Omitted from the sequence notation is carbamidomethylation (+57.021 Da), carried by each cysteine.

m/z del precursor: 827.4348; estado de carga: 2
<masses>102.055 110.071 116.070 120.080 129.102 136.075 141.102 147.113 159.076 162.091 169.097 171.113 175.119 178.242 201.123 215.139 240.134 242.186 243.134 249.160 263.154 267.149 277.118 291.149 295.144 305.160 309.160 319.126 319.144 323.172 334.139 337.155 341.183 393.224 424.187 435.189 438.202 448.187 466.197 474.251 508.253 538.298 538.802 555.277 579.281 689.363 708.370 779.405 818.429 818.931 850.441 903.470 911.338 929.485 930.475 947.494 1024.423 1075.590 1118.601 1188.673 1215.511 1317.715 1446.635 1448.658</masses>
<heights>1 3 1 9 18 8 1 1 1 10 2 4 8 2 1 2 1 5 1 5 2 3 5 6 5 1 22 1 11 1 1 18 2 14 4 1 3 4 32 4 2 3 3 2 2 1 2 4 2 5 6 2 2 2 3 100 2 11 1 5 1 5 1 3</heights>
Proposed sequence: (ac)-FFELKPAATVDAFR, 85%
Modifications: acetylation on the N-terminus
Formula: C79H116N18O21
Precursor mass error: -0.7 ppm
Bond coverage: 10 of 13
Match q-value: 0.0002
Observed mass: 1652.855 Da
Residues the ladder does not order: F1-F2, T9-V10, A12-F13
Peak assignments:
| m/z | ion |
|---|---|
| 947.494 | y(9) |
| 466.197 | b(3) |
| 309.160 | a(2) |
| 337.155 | b(2) |
| 393.224 | y(3) |
| 1075.590 | y(10) |
| 319.144 | b(2)-18 |
| 162.091 | a(1) |
| 120.080 | imm F |
| 175.119 | y(1) |
| 850.441 | y(8) |
| 242.186 | internal LK |
| 277.118 | internal FE |
| 1317.715 | y(12) |
| 1188.673 | y(11) |
| 448.187 | b(3)-18 |
| 779.405 | y(7) |
| 474.251 | y(9)^2 |
| 930.475 | y(9)-17 |
| 538.802 | y(10)^2 13C |
| 538.298 | y(10)^2 |
| 438.202 | a(3) |
| 708.370 | y(6) |
| 818.429 | prec-18^2 |
| 215.139 | internal EL-28 |
| 929.485 | b(8)-17 |
| 579.281 | b(4) |
| 508.253 | y(4) |
| 341.183 | internal PAAT |
| 555.277 | internal PAATVD |
| 169.097 | internal PA |
| 201.123 | internal TV |
| 240.134 | internal PAA |
| 141.102 | internal PA-28 |
| 305.160 | y(2)-17 |
| 102.055 | imm E |
| 689.363 | b(5)-18 |
| 243.134 | internal EL |
| 334.139 | internal DAF |

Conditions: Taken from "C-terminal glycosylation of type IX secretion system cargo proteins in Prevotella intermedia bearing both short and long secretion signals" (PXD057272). Organism of origin: Prevotella intermedia ATCC 25611 = DSM 20706. The sample: strain: ATCC 25611; medium: brain-heart infusion and tryptic soy broth with hemin, vitamin K and cysteine; time: 24 h growth. Cleavage enzyme: trypsin. The instrument in this experiment was Orbitrap Fusion Lumos.